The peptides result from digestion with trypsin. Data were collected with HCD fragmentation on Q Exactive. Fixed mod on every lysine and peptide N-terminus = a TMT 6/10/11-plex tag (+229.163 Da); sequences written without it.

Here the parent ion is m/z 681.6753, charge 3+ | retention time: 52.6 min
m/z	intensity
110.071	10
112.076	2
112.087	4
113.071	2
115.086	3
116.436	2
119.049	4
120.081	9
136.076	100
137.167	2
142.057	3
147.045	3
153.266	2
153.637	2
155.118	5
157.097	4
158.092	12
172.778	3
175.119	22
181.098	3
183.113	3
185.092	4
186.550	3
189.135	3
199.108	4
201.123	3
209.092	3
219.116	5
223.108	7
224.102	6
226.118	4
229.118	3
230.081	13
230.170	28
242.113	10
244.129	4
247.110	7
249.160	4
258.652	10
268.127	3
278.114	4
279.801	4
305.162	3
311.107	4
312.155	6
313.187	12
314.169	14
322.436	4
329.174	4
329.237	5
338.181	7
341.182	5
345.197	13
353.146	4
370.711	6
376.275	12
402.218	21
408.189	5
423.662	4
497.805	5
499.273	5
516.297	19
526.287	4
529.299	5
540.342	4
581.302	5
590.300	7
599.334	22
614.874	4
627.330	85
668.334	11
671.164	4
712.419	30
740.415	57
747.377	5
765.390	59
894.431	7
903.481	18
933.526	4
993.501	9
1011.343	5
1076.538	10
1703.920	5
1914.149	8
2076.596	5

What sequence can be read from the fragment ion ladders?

Neutral mass 2042.004 Da (precursor m/z 681.6753, 3+).

y series (read from the C-terminus; start 19.018, water plus a proton):
y1 175.119: +156.101 = R
y2 338.181: +163.062 = Y
y ion 581.302: +243.121 = maybe R + S; order not shown
y ion 668.334: +87.032 = S
y ion 765.390: +97.056 = P
y ion 894.431: +129.041 = E
y ion 993.501: +99.070 = V
Going from the last y ion to the whole peptide (MH+): 1049.51 = a stretch that the mass alone does not identify

The b ions, taken from the N-terminus, build up from a proton (1.007):
b1 345.197: +344.190 = D with the terminal +229.16
b2 402.218: +57.021 = G
b3 499.273: +97.055 = P
b4 627.330: +128.057 = Q
b5 740.415: +113.085 = L/I
b6 903.481: +163.066 = Y

Given the precursor mass, the b ion at 903.481 and the y ion at 993.501 break bonds that are 147.04 apart: M(+15.99)

Partial sequence: DGPQLYM[+15.9949]VEPS<243.121>YR. L stands for leucine or isoleucine, which have the same mass.

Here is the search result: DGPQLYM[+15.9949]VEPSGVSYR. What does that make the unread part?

The gap of 243.121 is GVS, calculated 243.122.
Its calculated mass is 2041.998 Da, and the precursor gives 2042.004.

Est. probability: 99%
Fragment matches: 112.087 = imm(R-NH3), 136.076 = imm(Y), 157.097 = int. GV, 158.092 = y1-NH3, 175.119 = y1, 185.092 = int. PS, 201.123 = int. VE-CO, 219.116 = int. M[+15.9949]V-CO, 224.102 = int. PSG-H2O, 226.118 = int. PQ, 229.118 = int. VE, 230.170 = whole tag, 242.113 = int. PSG, 244.129 = int. SGV, 247.110 = int. M[+15.9949]V, 311.107 = int. YM[+15.9949], 338.181 = y2, 341.182 = int. PSGV, 345.197 = b1, 402.218 = b2, 408.189 = y3-NH3, 499.273 = b3, 581.302 = y5, 599.334 = a4, 627.330 = b4, 668.334 = y6, 712.419 = a5, 740.415 = b5, 747.377 = y7-H2O, 765.390 = y7, 894.431 = y8, 903.481 = b6, 993.501 = y9, 1076.538 = y10-CH4SO